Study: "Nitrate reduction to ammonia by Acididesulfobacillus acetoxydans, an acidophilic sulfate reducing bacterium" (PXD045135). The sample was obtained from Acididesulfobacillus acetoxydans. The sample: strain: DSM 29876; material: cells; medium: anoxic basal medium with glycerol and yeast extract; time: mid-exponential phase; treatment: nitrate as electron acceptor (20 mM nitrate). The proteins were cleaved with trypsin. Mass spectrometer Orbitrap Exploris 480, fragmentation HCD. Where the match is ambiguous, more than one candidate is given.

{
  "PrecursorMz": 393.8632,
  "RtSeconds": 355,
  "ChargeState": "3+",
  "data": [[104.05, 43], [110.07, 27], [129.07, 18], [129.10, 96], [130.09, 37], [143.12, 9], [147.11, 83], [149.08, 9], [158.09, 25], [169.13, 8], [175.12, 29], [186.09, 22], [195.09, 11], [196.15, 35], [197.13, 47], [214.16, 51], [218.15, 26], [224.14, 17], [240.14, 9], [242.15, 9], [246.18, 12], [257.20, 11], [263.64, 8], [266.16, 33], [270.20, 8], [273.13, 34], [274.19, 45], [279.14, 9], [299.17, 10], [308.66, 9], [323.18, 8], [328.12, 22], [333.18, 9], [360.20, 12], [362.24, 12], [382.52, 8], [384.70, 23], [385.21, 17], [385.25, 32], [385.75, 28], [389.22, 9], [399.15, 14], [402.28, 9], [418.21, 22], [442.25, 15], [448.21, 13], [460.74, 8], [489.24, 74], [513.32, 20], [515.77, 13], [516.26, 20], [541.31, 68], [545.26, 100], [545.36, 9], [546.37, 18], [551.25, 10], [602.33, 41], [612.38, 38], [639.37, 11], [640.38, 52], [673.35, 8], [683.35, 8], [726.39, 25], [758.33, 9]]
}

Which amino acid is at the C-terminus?
Arginine, R.

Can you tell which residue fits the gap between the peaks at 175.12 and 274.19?
The two peaks differ by 99.07; this matches valine (V), residue mass 99.07.

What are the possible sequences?
MQGHSLHDVR
Assignment confidence: 0.99

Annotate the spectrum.
175.12 (y1) | 274.19 (y2) | 389.22 (y3) | 263.64 (y4^2) | 639.37 (y5) | 726.39 (y6) | 460.74 (y8^2) | 158.09 (y1-NH3) | 515.77 (y9-H2O^2) | 516.26 (y9-NH3^2) | 104.05 (imm(M)) | 110.07 (imm(H))
Probable co-eluting peptide: NAIAGADR, 2+, precursor 394.21. Ions: 186.09 (b2) | 299.17 (b3) | 418.21 (y4) | 489.24 (y5) | 602.33 (y6)